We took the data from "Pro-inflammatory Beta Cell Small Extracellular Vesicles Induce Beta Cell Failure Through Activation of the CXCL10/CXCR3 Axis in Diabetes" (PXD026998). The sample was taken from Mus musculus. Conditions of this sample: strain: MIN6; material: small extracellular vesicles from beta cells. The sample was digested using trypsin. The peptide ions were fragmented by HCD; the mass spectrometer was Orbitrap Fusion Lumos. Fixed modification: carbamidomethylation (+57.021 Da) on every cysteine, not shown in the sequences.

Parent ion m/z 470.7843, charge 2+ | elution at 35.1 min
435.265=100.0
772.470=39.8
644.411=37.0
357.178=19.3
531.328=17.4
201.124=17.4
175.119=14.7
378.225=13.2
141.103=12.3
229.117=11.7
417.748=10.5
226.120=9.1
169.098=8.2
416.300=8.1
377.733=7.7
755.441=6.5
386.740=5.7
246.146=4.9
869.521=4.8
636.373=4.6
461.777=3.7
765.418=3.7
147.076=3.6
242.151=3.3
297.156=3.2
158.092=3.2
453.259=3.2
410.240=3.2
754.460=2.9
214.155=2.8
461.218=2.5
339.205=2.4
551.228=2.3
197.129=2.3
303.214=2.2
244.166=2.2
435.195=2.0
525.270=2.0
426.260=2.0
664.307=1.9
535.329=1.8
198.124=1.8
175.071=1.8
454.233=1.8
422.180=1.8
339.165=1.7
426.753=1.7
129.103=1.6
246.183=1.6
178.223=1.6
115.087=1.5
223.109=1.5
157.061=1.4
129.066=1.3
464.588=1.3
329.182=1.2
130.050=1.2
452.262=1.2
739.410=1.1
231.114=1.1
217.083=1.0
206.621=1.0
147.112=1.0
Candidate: APQLDLKR
Est. probability: 99%
PTMs: none | Molecular formula: C41H73N13O12 | Monoisotopic mass: 939.5502 Da | Precursor error: +4.1 ppm | Matched intensity: 84% | Backbone bonds with an ion: 7 of 7 | Source protein: Secretogranin-1 (Chgb, P16014) | Location: 592-599 | Protein's organism: Mus musculus | Measured neutral mass: 939.554 Da
Assignments:
a2	141.103
y1-NH3	158.092
b2	169.098
y1	175.119
int PQ-CO	198.124
int LD-CO	201.124
int QL-CO	214.155
int PQ	226.120
int LD	229.117
int QL	242.151
b3	297.156
y2	303.214
int PQL	339.205
int QLD	357.178
y6-H2O++	377.733
y6-NH3++	378.225
y6++	386.740
b4	410.240
y3	416.300
y7-H2O++	426.260
y7-NH3++	426.753
y7++	435.265
int PQLD	454.233
p-H2O++	461.777
b5	525.270
y4	531.328
y5	644.411
y6-H2O	754.460
y6-NH3	755.441
y6	772.470
y7	869.521